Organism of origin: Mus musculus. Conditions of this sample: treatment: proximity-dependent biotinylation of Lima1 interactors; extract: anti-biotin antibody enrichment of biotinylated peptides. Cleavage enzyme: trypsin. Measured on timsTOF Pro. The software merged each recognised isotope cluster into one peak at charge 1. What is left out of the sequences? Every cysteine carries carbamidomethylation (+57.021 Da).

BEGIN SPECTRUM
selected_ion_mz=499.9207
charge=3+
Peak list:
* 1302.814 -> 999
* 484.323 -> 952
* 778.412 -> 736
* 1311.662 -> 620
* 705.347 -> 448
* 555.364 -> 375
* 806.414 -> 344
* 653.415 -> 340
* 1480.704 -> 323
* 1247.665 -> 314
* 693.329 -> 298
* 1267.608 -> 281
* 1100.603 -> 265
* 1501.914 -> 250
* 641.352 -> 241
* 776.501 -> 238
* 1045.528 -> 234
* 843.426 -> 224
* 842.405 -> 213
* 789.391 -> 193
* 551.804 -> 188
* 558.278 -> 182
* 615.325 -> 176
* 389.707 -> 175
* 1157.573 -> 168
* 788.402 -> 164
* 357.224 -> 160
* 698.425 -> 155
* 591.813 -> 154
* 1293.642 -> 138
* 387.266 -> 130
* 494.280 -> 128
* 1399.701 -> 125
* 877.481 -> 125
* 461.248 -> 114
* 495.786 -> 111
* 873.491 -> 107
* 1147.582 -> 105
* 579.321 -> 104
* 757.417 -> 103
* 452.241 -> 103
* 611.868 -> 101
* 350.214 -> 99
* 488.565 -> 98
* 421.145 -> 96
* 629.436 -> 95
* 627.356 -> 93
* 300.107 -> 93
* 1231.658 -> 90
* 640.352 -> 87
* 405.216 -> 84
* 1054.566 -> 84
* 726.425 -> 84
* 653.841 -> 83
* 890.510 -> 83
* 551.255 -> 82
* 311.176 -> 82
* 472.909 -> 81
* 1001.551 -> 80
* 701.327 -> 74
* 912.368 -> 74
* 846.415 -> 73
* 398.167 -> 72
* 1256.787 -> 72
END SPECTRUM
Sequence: WEQLVHFHVM(ox)R, 0.70
Identified fragments:
357.224,y3-CH4SO
494.280,y4-CH4SO
558.278,y4
591.813,y9(2+)
641.352,y5-CH4SO
705.347,y5
778.412,y6-CH4SO
842.405,y6
877.481,y7-CH4SO
1054.566,y8
1247.665,y10-CH4SO
1293.642,y10-H2O
1311.662,y10